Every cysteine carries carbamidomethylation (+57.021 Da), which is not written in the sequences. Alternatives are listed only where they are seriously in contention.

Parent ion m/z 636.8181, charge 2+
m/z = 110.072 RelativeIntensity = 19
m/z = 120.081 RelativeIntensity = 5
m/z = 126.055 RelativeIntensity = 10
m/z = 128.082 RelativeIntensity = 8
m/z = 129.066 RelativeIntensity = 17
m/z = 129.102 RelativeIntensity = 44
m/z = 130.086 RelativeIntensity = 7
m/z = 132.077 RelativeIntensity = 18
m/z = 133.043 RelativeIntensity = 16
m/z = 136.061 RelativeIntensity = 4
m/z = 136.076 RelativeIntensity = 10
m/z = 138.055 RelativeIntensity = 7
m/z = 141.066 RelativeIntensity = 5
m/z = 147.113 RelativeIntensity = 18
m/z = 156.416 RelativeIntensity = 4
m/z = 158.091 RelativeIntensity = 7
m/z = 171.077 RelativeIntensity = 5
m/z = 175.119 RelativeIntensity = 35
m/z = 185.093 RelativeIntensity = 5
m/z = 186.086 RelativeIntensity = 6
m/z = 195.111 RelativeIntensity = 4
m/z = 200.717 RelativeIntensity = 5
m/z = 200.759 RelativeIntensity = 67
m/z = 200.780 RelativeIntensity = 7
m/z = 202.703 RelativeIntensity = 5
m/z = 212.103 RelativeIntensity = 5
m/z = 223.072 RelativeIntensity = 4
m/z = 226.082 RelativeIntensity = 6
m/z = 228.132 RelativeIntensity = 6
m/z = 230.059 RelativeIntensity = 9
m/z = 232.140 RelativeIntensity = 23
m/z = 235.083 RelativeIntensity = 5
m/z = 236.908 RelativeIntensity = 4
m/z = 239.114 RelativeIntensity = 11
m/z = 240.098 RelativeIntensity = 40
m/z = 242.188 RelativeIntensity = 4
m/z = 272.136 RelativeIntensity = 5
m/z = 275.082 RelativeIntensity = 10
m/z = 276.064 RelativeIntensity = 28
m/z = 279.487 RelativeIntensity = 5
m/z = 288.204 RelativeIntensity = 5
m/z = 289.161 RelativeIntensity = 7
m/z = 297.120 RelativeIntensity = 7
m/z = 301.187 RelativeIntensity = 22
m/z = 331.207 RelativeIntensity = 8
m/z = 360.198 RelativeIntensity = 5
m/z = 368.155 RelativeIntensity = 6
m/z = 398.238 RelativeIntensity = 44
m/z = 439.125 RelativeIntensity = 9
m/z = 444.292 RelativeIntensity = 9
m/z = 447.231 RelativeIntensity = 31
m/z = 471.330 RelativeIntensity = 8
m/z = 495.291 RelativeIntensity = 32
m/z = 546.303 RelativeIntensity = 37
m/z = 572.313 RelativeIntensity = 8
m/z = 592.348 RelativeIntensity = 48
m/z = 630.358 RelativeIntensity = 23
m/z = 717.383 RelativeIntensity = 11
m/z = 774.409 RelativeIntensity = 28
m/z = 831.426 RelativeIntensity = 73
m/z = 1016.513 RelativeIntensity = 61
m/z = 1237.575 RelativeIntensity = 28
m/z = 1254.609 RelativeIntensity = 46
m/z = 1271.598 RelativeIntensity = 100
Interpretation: QQGQGGSGELVGR, 0.99
PTMs: none | Share of listed intensity explained: 29% | Neutral mass: 1271.622 Da | Residues the ladder does not order: G3-Q4, G8-E9
Ions assigned: 158.09 -> y1-NH3+; 175.12 -> y1+; 232.14 -> y2+; 239.11 -> b2-H2O+; 240.10 -> b2-NH3+; 297.12 -> b3-NH3+; 331.21 -> y3+; 444.29 -> y4+; 630.36 -> y6+; 717.38 -> y7+; 774.41 -> y8+; 831.43 -> y9+; 1016.51 -> y11+

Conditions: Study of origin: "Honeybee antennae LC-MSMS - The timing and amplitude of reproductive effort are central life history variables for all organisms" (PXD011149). This one is from Apis mellifera. The study asks why honey bees selected for royal jelly production raise far more queens, focusing on sensory differences in nurse bees. Antennal proteomes of nurse bees from unselected Italian bees and royal jelly bees (3 colonies each) were compared by label-free quantification. The peptides result from digestion with trypsin. Instrument: Q Exactive.